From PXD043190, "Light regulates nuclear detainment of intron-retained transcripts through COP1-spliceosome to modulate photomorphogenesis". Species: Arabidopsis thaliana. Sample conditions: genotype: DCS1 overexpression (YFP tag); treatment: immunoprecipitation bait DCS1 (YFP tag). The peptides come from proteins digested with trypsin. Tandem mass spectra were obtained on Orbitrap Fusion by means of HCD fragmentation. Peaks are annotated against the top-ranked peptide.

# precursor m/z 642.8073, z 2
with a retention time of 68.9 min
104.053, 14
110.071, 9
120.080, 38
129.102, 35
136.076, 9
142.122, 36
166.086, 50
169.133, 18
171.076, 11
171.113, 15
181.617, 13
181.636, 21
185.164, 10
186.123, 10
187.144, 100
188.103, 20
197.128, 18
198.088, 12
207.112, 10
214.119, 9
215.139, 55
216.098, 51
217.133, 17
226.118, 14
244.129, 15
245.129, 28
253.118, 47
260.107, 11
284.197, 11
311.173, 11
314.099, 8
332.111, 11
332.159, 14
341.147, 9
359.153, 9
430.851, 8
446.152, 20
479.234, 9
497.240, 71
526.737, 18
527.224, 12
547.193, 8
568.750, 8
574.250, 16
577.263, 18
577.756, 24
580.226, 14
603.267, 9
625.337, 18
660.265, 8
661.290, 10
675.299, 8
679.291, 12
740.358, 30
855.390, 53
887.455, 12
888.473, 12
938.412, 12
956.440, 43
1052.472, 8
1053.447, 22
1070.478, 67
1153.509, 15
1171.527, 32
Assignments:
166.086: y1
253.118: y2
497.240: y4
625.337: y5
740.358: y6
855.390: y7
956.440: y8
1070.478: y9
1171.527: y10
215.139: b2
479.234: y4-H2O
1052.472: y9-H2O
1053.447: y9-NH3
526.737: y9-H2O 2+
1153.509: y10-H2O
577.263: y10-H2O 2+
577.756: y10-NH3 2+
197.128: b2-H2O
311.173: b3-H2O
187.144: a2
188.103: internal-TN-CO
198.088: internal-TN-H2O
216.098: internal-TN
217.133: internal-PF-CO
244.129: internal-DK
245.129: internal-PF
314.099: internal-TDD-H2O
332.111: internal-TDD
332.159: internal-PFS
359.153: internal-DDK
446.152: internal-NTDD
120.080: imm F
Candidate: ITNTDDKPFSF
Certainty: secure, 99%
PTMs: none
Monoisotopic mass: 1283.6034 Da
Error: -2.6 ppm
Termini: one end was not made by the enzyme
Residues whose order the peaks leave open: P8-F9